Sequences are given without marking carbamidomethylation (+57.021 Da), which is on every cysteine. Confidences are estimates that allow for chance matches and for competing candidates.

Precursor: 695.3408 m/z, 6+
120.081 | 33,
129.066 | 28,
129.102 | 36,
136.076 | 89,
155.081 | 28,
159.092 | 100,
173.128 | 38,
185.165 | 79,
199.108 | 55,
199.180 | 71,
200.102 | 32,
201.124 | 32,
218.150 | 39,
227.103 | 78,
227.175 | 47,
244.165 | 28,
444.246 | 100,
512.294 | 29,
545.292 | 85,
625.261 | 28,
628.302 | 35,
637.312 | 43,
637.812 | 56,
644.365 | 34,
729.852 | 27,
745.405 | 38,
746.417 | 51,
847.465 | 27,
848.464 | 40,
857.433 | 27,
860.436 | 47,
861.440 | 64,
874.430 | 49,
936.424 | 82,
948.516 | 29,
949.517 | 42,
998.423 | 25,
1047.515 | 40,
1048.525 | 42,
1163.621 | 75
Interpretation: APEPNNHTEYASIETGKVPRPEDTLTYADLDMVHLSR [tentative]
Neutral mass: 4166.001 Da
Fragment matches: [(512.294, "y4"), (857.433, "y7"), (136.076, "imm Y")]

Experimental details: In terms of species, the sample is from Mus musculus. The sample: genotype: wild type; material: forebrain; extract: integral membrane fraction (carbonate-extracted); time: adult. Digested with trypsin.